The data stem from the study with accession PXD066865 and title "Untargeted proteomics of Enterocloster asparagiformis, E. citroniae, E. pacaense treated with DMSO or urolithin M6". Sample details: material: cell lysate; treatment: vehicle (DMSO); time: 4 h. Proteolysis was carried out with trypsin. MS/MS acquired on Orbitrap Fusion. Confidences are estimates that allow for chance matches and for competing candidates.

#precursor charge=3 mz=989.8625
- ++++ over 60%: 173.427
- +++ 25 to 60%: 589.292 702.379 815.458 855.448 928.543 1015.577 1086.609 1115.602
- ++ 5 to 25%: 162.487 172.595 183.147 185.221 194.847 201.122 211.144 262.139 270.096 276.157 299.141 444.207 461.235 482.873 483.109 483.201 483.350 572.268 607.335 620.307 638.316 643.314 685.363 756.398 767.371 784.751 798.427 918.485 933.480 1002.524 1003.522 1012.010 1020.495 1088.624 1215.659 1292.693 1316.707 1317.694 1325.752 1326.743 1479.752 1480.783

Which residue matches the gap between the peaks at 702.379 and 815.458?
A difference of 113.079 is observed; it matches leucine or isoleucine (L/I), residue mass 113.084.

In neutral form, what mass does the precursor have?
In daltons, 2966.566, from (m/z − 1.00728) × 3.

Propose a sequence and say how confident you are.
* AKDAGAELVFLPIYYTEASLILQQADK, probability 0.99

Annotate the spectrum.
{"y2": 262.139, "y4": 461.235, "y5": 589.292, "y6": 702.379, "y7": 815.458, "y8": 928.543, "y9": 1015.577, "y10": 1086.609, "y11": 1215.659, "y12": 1316.707, "y13": 1479.752, "b7": 643.314, "b8": 756.398, "b9": 855.448, "b10": 1002.524, "b11": 1115.602, "b13": 1325.752, "y4-NH3": 444.207, "y5-NH3": 572.268, "y7-NH3": 798.427, "y16-NH3²⁺": 918.485, "b19-NH3²⁺": 1012.010, "int LP-CO": 183.147, "int SL": 201.122, "int LP": 211.144, "int PIYYT": 638.316, "b10 M+1": 1003.522}

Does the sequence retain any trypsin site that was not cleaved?
1 missed, following K2.

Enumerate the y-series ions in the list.
y2, y4, y5, y6, y7, y8, y9, y10, y11, y12 and y13.